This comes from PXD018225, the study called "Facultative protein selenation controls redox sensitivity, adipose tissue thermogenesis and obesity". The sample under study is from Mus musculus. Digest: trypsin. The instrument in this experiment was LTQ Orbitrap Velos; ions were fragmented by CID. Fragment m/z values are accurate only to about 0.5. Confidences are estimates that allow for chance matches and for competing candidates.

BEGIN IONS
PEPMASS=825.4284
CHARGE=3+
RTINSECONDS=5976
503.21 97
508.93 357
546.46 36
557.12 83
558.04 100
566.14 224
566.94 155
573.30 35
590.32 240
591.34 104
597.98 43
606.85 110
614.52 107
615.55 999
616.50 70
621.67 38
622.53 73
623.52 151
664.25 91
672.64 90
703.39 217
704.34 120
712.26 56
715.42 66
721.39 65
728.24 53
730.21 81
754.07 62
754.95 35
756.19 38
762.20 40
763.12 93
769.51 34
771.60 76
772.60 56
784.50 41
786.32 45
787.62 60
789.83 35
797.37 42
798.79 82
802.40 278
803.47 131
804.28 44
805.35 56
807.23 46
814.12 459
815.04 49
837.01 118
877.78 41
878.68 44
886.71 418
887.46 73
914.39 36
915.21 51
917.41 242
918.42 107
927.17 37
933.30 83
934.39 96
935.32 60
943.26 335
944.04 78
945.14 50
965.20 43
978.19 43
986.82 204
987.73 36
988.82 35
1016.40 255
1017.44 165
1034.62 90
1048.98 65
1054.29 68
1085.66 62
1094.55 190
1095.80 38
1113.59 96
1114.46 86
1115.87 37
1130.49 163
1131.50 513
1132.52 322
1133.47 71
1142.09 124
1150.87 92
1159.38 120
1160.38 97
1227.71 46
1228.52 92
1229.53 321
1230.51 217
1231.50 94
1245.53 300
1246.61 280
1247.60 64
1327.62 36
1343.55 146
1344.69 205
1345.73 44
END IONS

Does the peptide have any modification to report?
Yes, it is modified: a TMT 6/10/11-plex tag on the N-terminus and N-ethylmaleimide on C3.

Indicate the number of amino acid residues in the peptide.
The peptide has 20 residues.

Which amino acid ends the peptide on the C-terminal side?
R, arginine.

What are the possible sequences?
(tmt)-ASC(nem)VSDVNVNPTMVISNTLR (0.99)

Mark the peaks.
503.21 is y4, 590.32 is y5, 703.39 is y6, 802.40 is y7, 1131.50 is y10, 1245.53 is y11, 623.52 is y11^2, 1344.69 is y12, 715.42 is b4, 917.41 is b6, 1016.40 is b7, 508.93 is b7^2, 1130.49 is b8, 1229.53 is b9, 1343.55 is b10, 886.71 is b14^2, 943.26 is b15^2, 672.64 is b10^2 or y12^2, 837.01 is y15^2 or b13^2, 1034.62 is y9 or b17-H2O^2, 1113.59 is y10-H2O or b8-NH3, 591.34 is y5 13C, 704.34 is y6 13C, 803.47 is y7 13C, 918.42 is b6 13C, 1132.52 is y10 13C, 1230.51 is b9 13C, 1246.61 is y11 13C, 1345.73 is y12 13C

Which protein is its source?
Interferon-activable protein 204 (Ifi204, P0DOV2), residues 502 to 521 (shared; other genes: 1).

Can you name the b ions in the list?
b4, b6, b7, b8, b9, b10, b14 and b15.